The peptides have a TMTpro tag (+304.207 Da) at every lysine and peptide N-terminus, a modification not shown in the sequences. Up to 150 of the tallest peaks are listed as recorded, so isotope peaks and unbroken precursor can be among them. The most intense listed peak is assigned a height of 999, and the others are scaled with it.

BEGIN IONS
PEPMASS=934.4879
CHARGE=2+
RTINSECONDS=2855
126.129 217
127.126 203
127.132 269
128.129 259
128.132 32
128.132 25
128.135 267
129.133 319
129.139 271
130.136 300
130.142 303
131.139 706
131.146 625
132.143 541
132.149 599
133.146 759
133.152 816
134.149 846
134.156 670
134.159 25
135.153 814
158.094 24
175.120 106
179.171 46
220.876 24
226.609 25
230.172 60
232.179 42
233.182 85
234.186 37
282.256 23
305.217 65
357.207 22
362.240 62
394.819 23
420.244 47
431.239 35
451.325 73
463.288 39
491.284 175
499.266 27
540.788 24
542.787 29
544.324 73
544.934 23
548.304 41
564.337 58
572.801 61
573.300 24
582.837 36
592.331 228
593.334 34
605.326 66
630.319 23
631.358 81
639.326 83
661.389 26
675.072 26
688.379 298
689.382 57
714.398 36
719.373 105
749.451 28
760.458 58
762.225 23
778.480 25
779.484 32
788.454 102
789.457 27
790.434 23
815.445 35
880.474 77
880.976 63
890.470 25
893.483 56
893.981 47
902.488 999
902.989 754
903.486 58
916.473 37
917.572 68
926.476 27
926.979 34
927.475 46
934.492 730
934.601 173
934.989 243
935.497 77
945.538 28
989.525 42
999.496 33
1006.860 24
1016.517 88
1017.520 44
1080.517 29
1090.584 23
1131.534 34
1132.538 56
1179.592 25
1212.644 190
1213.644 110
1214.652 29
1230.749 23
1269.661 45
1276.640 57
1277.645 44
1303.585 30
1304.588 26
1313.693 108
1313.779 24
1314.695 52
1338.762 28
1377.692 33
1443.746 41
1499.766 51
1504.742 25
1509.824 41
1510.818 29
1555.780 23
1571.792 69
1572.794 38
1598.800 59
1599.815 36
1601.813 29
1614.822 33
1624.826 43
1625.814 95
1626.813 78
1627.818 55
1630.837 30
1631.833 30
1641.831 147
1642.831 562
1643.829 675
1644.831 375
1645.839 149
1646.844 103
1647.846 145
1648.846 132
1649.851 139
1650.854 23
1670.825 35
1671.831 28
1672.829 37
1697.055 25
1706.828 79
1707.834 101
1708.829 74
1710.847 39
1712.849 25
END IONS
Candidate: GETPVNSTM[+15.9949]SIGQAR [confident]
Mods: oxidation on M9 | Chemical formula: C70[13C]7H131N21[15N]2O28S | Theoretical neutral mass: 1866.9430 Da | Mass error: +9.8 ppm | Matched intensity: 65% | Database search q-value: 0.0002 | From protein: Guanine nucleotide-binding protein G(I)/G(S)/G(O) subunit gamma-3 (Gng3, P63216) | Location: 3-17 | Organism: Mus musculus | Stretches of unproven order: G12-A14
Marked peaks: {"126.129": "reporter", "127.126": "reporter", "127.132": "reporter", "128.129": "reporter", "128.132": "reporter", "128.132": "reporter", "128.135": "reporter", "129.133": "reporter", "129.139": "reporter", "130.136": "reporter", "130.142": "reporter", "131.139": "reporter", "131.146": "reporter", "132.143": "reporter", "132.149": "reporter", "133.146": "reporter", "133.152": "reporter", "134.149": "reporter", "134.156": "reporter", "134.159": "reporter", "135.153": "reporter", "158.094": "y1-17", "175.120": "y1", "305.217": "cleaved tag", "362.240": "b1", "431.239": "y4", "463.288": "a2", "491.284": "b2", "544.324": "y5", "564.337": "a3", "592.331": "b3", "593.334": "b3 M+1", "630.319": "y12-17^2+", "631.358": "y6", "714.398": "y7-64", "760.458": "a5", "788.454": "b5", "789.457": "b5 M+1", "815.445": "y8-64", "902.488": "b6", "903.486": "b6 M+1", "934.492": "precursor^2+", "934.989": "precursor^2+ M+1", "935.497": "precursor^2+ M+2", "989.525": "b7", "1016.517": "y10-64", "1017.520": "y10-64 M+1", "1080.517": "y10", "1090.584": "b8", "1179.592": "y11", "1212.644": "y12-64", "1213.644": "y12-64 M+1", "1214.652": "y12-64 M+2", "1276.640": "y12", "1277.645": "y12 M+1", "1313.693": "y13-64", "1314.695": "y13-64 M+1", "1377.692": "y13"}

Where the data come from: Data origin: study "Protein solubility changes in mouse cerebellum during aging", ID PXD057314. Origin (species): Mus musculus. Experimental condition: run type: fraction series; material: cerebellum; fraction: 42. For digestion, trypsin was used. Mass spectrometer: Orbitrap Exploris 480. Fragmentation method: HCD.